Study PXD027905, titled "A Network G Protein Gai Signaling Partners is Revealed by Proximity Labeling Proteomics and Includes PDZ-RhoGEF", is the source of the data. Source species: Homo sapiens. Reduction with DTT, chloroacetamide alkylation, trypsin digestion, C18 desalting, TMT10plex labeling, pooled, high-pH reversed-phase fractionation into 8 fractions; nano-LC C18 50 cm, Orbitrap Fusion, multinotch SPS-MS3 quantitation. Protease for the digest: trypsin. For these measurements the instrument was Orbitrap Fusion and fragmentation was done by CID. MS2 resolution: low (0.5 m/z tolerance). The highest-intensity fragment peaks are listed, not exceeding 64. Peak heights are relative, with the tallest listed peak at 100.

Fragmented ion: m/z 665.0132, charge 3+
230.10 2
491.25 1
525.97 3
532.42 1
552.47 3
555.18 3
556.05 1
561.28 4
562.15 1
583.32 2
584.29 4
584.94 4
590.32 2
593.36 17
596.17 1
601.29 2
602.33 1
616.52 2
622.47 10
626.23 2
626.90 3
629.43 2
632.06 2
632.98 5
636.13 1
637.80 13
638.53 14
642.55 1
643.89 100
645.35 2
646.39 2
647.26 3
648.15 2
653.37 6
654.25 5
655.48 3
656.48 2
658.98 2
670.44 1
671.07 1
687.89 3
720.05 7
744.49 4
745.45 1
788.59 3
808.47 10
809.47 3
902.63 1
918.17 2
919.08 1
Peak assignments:
- 808.47: y5
- 626.90: y7^2+
- 720.05: y9^2+
- 788.59: y10^2+
- 555.18: b4
- 593.36: b8^2+
- 584.29: b8-H2O^2+
- 632.98: b9-H2O^2+
- 556.05: b4 isotope
Call: (ac)-M(ox)NNHVSSK(tmt)PSTM(ox)K(tmt), probability 99%
Modifications: acetylation on the N-terminus, oxidation on M1, a TMT 6/10/11-plex tag on K8, oxidation on M12 and a TMT 6/10/11-plex tag on K13 | Molecular formula: C77[13C]8H143N21[15N]2O27S2 | Theoretical neutral mass: 1992.0174 Da | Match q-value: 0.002 | Organism: Homo sapiens | Precursor neutral mass: 1992.018 Da | Residues whose order the peaks leave open: M1-N3, V5-S6, S7-K8, P9-K13